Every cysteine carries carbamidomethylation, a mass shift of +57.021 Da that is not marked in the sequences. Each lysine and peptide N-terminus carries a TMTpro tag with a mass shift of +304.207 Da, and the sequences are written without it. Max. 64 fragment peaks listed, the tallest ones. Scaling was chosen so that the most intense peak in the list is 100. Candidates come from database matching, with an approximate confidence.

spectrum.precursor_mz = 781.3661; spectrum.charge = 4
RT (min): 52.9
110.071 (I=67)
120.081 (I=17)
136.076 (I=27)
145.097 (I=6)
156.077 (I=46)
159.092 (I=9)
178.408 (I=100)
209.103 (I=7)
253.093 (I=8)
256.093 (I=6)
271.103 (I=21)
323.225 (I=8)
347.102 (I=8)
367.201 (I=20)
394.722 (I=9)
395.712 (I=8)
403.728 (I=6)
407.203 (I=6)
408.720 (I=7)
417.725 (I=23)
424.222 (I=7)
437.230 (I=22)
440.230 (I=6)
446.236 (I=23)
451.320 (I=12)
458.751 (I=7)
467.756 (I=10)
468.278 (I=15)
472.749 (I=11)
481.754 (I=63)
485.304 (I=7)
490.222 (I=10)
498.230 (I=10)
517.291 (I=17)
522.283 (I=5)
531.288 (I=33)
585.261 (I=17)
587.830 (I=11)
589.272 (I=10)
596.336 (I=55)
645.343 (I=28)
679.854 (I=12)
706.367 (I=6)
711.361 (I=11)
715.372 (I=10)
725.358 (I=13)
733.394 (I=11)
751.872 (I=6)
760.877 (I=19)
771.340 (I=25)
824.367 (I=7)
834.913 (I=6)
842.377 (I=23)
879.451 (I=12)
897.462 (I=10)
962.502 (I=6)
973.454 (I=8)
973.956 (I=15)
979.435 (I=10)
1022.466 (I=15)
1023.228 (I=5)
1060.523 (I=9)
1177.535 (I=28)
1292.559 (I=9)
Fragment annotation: 156.077 = y1 | 271.103 = y2 | 498.230 = y5 | 585.261 = y6 | 771.340 = y7 | 842.377 = y8 | 979.435 = y9 | 490.222 = y9^2+ | 1177.535 = y11 | 589.272 = y11^2+ | 1292.559 = y12 | 468.278 = b1 | 596.336 = b2 | 733.394 = b3 | 367.201 = b3^2+ | 417.725 = b4^2+ | 446.236 = b5^2+ | 962.502 = b6 | 481.754 = b6^2+ | 531.288 = b7^2+ | 587.830 = b8^2+ | 645.343 = b9^2+ | 725.358 = b10^2+ | 760.877 = b11^2+ | 973.454 = b14^2+ | 253.093 = y2-H2O | 824.367 = y8-H2O | 408.720 = b4-H2O^2+ | 437.230 = b5-H2O^2+ | 472.749 = b6-H2O^2+ | 522.283 = b7-H2O^2+ | 751.872 = b11-H2O^2+ | 209.103 = HA internal | 347.102 = DCA internal | 407.203 = PTHA internal | 110.071 = imm(H) | 120.081 = imm(F) | 136.076 = imm(Y) | 159.092 = imm(W) | 973.956 = b14^2+ M+1
Peptide call: YQHTGAVLDCAFYDPTHAWSGGLDH (very high)
Calculated mass: 3121.4313 Da
Error: +1.3 ppm
Bonds covered: 20 of 24
Source protein: Mitotic checkpoint protein BUB3 (BUB3, O43684)
Taxon: Homo sapiens
Cleavage: one end was not made by the enzyme
Stretches of unproven order: F12-Y13, P15-T16, G21-L23

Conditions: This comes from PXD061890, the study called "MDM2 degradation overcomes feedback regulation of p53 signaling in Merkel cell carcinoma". In terms of species, the sample is from Homo sapiens. The digest was prepared with trypsin. Mass spectrometer: Orbitrap Fusion Lumos. Fragmentation method: HCD.